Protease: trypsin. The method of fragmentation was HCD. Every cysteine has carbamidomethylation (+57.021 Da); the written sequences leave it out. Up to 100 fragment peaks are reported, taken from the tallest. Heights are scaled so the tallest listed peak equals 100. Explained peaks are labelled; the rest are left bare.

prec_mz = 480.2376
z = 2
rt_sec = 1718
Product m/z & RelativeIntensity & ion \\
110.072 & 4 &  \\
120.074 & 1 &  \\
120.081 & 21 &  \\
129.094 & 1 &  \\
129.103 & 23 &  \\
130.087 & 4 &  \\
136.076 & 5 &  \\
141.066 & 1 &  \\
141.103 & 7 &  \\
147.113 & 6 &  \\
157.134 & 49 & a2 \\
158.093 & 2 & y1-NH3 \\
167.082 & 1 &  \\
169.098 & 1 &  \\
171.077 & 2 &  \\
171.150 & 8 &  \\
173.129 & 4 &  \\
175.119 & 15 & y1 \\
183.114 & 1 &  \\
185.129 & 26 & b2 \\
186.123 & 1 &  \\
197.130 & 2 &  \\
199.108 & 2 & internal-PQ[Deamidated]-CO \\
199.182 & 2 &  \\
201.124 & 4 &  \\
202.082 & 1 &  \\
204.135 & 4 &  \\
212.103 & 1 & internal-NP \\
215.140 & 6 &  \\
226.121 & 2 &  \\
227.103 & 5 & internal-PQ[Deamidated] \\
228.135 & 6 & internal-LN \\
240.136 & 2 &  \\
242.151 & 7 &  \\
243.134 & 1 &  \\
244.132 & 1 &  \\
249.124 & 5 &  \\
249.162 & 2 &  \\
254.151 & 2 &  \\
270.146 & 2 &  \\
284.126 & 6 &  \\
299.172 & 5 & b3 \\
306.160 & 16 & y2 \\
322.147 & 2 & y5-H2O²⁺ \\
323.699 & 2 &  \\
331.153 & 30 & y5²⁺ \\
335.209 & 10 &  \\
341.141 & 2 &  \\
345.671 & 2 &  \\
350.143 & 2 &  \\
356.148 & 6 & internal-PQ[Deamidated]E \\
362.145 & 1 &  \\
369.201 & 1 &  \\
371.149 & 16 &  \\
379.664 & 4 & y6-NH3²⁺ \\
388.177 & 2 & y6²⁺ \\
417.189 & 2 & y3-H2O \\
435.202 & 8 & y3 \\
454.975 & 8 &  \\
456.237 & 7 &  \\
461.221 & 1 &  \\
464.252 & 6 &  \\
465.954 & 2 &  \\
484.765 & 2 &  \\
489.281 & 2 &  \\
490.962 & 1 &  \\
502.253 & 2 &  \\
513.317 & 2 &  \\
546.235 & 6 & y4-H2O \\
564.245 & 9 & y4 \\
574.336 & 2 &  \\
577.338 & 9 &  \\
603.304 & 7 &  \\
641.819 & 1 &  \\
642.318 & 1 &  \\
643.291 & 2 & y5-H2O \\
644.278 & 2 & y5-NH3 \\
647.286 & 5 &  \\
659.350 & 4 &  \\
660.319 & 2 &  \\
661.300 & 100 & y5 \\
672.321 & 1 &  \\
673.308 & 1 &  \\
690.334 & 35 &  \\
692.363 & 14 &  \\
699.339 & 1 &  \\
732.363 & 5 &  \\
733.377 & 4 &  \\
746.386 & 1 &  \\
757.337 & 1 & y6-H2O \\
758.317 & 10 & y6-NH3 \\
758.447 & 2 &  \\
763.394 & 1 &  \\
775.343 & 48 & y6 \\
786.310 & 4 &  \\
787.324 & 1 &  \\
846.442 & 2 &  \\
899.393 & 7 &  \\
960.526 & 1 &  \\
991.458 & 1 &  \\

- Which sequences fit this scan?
  ALNPQ[Deamidated]EMR
Match confidence: almost certain

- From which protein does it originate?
  Importin subunit alpha-6 (KPNA5, O15131), residues 21 to 28.

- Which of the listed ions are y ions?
  y1, y2, y3, y4, y5 and y6.

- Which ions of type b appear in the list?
  b2 and b3.